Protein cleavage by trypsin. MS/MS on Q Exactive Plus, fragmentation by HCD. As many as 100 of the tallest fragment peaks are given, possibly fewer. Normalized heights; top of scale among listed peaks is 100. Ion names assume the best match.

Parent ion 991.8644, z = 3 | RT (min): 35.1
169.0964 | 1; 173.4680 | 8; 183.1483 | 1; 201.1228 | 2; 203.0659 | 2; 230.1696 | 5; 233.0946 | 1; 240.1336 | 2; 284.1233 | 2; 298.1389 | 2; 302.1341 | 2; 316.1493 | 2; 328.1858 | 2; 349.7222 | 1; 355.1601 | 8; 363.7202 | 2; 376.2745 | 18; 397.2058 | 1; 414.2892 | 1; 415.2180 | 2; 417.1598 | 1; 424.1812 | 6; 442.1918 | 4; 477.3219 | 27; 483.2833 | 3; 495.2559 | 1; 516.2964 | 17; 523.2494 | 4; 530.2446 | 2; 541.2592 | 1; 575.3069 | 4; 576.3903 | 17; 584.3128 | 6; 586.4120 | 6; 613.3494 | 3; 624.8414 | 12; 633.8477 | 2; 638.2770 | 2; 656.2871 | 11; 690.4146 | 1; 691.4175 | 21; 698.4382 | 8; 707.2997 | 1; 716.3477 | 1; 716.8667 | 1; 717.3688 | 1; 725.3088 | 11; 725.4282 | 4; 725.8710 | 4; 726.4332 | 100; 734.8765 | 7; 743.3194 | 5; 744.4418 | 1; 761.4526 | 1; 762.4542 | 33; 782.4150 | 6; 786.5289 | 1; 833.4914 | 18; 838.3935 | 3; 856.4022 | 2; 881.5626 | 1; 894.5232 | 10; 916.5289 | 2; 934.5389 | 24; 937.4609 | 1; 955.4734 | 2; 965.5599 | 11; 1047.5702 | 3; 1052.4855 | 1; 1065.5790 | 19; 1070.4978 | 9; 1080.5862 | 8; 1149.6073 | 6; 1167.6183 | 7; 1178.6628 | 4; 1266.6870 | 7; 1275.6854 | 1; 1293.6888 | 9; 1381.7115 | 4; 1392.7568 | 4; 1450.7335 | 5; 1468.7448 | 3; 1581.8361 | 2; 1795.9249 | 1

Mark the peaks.
376.2745 [y1 +K(+229.16)], 477.3219 [y2 +T], 576.3903 [y3 +V], 691.4175 [y4 +D], 762.4542 [y5 +A], 833.4914 [y6 +A], 934.5389 [y7 +T], 1065.5790 [y8 +M], 1178.6628 [y9 +I], 1293.6888 [y10 +D], 1392.7568 [y11 +V], 516.2964 [b3 +(+229.16)-TGQ], 613.3494 [b4 +P], 726.4332 [b5 +I], 894.5232 [b7 +PA], 965.5599 [b8 +A], 1080.5862 [b9 +D], 1167.6183 [b10 +S], 1266.6870 [b11 +V], 1381.7115 [b12 +D], 1468.7448 [b13 +S], 1581.8361 [b14 +L], 1795.9249 [b16 +VD], 744.4418 [y5-H2O], 916.5289 [y7-H2O], 1047.5702 [y8-H2O], 1275.6854 [y10-H2O], 1149.6073 [b10-H2O], 1450.7335 [b13-H2O], 698.4382 [a5], 169.0964 [internal-PA], 201.1228 [internal-SL], 203.0659 [internal-DS], 233.0946 [internal-MT], 240.1336 [internal-PAA], 284.1233 [internal-DSV-H2O], 298.1389 [internal-DSL-H2O], 302.1341 [internal-DSV], 316.1493 [internal-DSL], 328.1858 [internal-LVD], 355.1601 [internal-PAAD], 415.2180 [internal-VDSL], 417.1598 [internal-DSVD], 442.1918 [internal-PAADS], 541.2592 [internal-PAADSV], 230.1696 [whole tag]

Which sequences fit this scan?
(+229.16)-TGQPIPAADSVDSLVDIMTAADVTK(+229.16)
Certainty: 99%
Next best: none in contention

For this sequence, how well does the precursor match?
The deviation from the calculated m/z of 991.8667 is -2.3 ppm.

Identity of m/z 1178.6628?
The ion y9 accounts for m/z 1178.6628: the last 9 residues (IMTAADVTK), charge 1+.

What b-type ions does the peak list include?
b3, b4, b5, b7, b8, b9, b10, b11, b12, b13, b14 and b16.